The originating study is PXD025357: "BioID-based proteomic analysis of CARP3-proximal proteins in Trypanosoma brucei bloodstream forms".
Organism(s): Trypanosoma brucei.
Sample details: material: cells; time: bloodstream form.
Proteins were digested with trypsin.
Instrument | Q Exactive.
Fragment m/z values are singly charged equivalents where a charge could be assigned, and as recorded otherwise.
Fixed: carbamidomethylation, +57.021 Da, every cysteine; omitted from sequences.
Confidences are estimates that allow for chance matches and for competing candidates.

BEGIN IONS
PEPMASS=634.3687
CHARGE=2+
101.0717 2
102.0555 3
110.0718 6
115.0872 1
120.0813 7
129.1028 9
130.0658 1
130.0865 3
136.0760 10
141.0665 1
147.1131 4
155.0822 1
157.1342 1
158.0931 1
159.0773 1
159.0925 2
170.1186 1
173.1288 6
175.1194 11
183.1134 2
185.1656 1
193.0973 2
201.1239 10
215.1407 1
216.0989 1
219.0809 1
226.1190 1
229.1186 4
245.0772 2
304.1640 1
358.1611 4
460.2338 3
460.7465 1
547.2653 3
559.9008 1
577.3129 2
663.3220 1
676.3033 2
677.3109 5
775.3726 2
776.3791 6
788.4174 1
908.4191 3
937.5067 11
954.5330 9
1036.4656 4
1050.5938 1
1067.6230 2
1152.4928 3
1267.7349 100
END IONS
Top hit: SILPQLRPGMR
Probability correct: 90%
Mods: none
Calculated mass: 1266.7231 Da
Explained intensity: 60%
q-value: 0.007
Protein: Glucose-6-phosphate isomerase, glycosomal (PGI, P13377)
Residues: 576-586
Organism: Trypanosoma brucei
Fragment ions:
immonium Q	101.0717
y1-NH3	158.0931
a2	173.1288
y1	175.1194
b2-H2O	183.1134
b2	201.1239
y4	460.2338
y8-NH3	937.5067
y8	954.5330
y9-NH3	1050.5938
y9	1067.6230
precursor	1267.7349